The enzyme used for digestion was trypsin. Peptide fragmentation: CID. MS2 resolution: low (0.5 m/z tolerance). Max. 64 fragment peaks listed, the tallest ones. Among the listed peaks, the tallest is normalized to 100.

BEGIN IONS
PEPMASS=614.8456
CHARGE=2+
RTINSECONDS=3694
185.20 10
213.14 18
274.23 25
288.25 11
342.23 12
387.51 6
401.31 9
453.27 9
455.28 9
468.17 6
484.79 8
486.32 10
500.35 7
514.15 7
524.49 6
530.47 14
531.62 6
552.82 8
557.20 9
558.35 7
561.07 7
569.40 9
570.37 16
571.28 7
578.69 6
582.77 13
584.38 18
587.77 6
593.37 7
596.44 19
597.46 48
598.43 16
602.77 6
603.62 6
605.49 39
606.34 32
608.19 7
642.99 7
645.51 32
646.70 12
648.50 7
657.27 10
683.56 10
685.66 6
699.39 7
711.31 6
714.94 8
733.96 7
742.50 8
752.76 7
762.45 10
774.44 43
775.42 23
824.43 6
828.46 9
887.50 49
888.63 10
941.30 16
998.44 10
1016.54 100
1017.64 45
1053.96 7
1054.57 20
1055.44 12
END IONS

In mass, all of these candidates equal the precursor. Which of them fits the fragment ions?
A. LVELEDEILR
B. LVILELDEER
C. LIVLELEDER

Best fit: A

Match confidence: 99%
Fragment ions:
- a(2)+, 185.20
- b(2)+, 213.14
- y(2)+, 288.25
- b(3)+, 342.23
- y(3)+, 401.31
- b(4)+, 455.28
- y(4)+, 530.47
- y(4)+ 13C, 531.62
- b(5)+, 584.38
- parent-H2O++, 605.49
- y(5)+, 645.51
- y(5)+ 13C, 646.70
- b(6)+, 699.39
- y(6)+, 774.44
- y(6)+ 13C, 775.42
- b(7)+, 828.46
- y(7)+, 887.50
- y(7)+ 13C, 888.63
- y(8)+, 1016.54
- y(8)+ 13C, 1017.64
- b(9)+, 1054.57
- b(9)+ 13C, 1055.44